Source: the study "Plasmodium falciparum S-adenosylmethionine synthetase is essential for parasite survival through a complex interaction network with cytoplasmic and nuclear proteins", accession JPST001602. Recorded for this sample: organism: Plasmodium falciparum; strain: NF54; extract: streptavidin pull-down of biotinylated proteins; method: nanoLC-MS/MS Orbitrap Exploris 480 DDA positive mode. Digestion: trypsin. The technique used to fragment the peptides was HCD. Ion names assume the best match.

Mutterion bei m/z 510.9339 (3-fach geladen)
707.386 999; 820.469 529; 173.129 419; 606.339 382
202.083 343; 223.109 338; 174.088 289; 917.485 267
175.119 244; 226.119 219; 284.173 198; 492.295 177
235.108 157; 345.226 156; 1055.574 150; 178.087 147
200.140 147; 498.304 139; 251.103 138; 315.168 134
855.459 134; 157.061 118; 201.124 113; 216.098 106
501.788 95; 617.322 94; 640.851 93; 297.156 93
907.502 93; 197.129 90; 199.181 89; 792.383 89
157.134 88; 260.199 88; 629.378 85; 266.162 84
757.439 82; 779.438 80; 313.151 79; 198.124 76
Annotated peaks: 223.109 a2 | 251.103 b2 | 266.162 y2-H2O | 284.173 y2 | 498.304 y4 | 640.851 y11++ | 855.459 y7 | 1055.574 y9
Proposed peptide: YSPQSIDELTIHK
How sure: 90%
PTMs: none
Calculated mass: 1529.7726 Da
Error: +4.8 ppm
Backbone bonds with an ion: 5 of 12
Measured neutral mass: 1529.780 Da
Order taken from the database: Y1-S2, P3-Q4, S5-I6, D7-L9, T10-I11, H12-K13
Likely co-fragmented peptide: NSLTNFAVR, 2+, precursor 511.28. Ions: 175.119 y1 | 202.083 b2 | 315.168 b3 | 345.226 y3 | 492.295 y4 | 606.339 y5 | 707.386 y6 | 820.469 y7 | 907.502 y8